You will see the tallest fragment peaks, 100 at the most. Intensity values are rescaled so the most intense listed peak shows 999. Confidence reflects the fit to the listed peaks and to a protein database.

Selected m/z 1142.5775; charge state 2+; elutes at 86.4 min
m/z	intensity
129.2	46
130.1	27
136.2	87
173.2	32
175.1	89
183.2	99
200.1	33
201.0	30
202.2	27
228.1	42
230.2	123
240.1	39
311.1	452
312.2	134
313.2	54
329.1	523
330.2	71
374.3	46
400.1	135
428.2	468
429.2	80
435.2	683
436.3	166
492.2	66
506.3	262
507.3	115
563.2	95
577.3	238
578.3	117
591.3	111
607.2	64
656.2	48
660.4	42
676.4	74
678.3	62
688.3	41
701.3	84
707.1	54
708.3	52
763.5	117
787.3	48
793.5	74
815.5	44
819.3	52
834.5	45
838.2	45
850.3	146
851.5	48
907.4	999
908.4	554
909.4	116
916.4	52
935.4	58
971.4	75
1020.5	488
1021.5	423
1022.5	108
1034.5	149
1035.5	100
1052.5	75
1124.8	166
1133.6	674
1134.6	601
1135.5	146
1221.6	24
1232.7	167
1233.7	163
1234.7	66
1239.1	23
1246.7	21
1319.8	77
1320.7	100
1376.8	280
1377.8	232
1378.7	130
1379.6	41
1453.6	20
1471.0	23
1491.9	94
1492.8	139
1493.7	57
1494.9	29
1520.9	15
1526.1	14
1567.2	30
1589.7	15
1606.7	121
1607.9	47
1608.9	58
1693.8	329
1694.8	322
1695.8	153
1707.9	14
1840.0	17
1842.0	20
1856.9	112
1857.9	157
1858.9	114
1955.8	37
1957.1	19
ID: VTQVYSDDGSVIIGSSVAAPYR (0.99)
Elemental formula: C100H158N26O35
Monoisotopic mass: 2283.1383 Da
Intensity explained: 61%
Backbone bonds with an ion: 17 of 21
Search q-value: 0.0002
Observed mass: 2283.140 Da
Peak assignments:
| m/z | ion |
|---|---|
| 136.2 | immonium Y |
| 173.2 | a2 |
| 175.1 | y1 |
| 183.2 | b2-H2O |
| 311.1 | b3-H2O |
| 329.1 | b3 |
| 400.1 | a4 |
| 428.2 | b4 |
| 429.2 | b4 13C |
| 435.2 | y3 |
| 436.3 | y3 13C |
| 506.3 | y4 |
| 507.3 | y4 13C |
| 563.2 | a5 |
| 577.3 | y5 |
| 578.3 | y5 13C |
| 591.3 | b5 |
| 676.4 | y6 |
| 678.3 | b6 |
| 763.5 | y7 |
| 793.5 | b7 |
| 850.3 | y8 |
| 851.5 | y8 13C |
| 907.4 | y9 |
| 1020.5 | y10 |
| 1034.5 | b10-H2O |
| 1035.5 | b10-H2O 13C |
| 1052.5 | b10 |
| 1232.7 | y12 |
| 1233.7 | y12 13C |
| 1246.7 | b12-H2O |
| 1319.8 | y13 |
| 1376.8 | y14 |
| 1377.8 | y14 13C |
| 1491.9 | y15 |
| 1589.7 | y16-NH3 |
| 1606.7 | y16 |
| 1607.9 | y16 13C |
| 1608.9 | b16 |
| 1693.8 | y17 |
| 1694.8 | y17 13C |
| 1707.9 | b17 |
| 1856.9 | y18 |
| 1857.9 | y18 13C |
| 1955.8 | y19 |

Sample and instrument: Sample organism: Danio rerio. Sample details: material: extracellular vesicles. Peptides were produced with trypsin as the protease. Instrument: LTQ Orbitrap; fragmentation: HCD. Fragment masses are of low resolution, good to about 0.5 m/z.